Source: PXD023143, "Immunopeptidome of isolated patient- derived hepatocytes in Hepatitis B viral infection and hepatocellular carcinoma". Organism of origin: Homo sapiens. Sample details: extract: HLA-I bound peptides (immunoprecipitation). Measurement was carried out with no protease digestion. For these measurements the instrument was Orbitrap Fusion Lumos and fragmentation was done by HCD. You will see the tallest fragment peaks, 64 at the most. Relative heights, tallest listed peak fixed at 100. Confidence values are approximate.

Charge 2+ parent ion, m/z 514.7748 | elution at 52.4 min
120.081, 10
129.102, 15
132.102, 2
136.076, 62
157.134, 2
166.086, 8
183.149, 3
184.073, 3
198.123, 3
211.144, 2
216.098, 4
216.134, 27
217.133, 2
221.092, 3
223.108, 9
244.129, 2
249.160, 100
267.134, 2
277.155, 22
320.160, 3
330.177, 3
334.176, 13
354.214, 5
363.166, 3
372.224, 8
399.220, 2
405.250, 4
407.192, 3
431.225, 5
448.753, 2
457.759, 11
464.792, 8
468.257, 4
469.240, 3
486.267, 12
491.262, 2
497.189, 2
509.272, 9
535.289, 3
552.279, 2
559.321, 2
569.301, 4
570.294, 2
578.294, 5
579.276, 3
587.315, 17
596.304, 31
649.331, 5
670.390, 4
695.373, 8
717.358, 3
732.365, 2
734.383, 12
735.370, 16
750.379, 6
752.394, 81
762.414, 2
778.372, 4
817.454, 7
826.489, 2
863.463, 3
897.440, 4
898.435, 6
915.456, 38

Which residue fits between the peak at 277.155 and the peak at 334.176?
They sit 57.021 apart, and that matches glycine (G) (residue mass 57.021).

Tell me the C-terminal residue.
F, phenylalanine.

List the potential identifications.
IYGVSKNTF
Confidence: 99%

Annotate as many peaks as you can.
166.086 y1, 267.134 y2, 509.272 y4, 596.304 y5, 695.373 y6, 752.394 y7, 915.456 y8, 277.155 b2, 334.176 b3, 762.414 b7, 863.463 b8, 363.166 y3-H2O, 491.262 y4-H2O, 578.294 y5-H2O, 579.276 y5-NH3, 734.383 y7-H2O, 735.370 y7-NH3, 897.440 y8-H2O, 898.435 y8-NH3, 249.160 a2, 198.123 internal SK-H2O, 216.098 internal NT, 216.134 internal SK, 221.092 internal YG, 244.129 internal GVS, 320.160 internal YGV, 330.177 internal SKN, 372.224 internal GVSK, 407.192 internal YGVS, 431.225 internal SKNT, 120.081 F immonium, 136.076 Y immonium

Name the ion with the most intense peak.
m/z 249.160 is due to a2, that is, the first 2 residues (IY), charge 1+, minus CO.

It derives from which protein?
UDP-glucuronosyltransferase 2B15 (UGT2B15, P54855), residues 98 to 106.

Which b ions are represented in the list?
b2, b3, b7 and b8.

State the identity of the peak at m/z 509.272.
The ion y4 accounts for m/z 509.272: the last 4 residues (KNTF), charge 1+.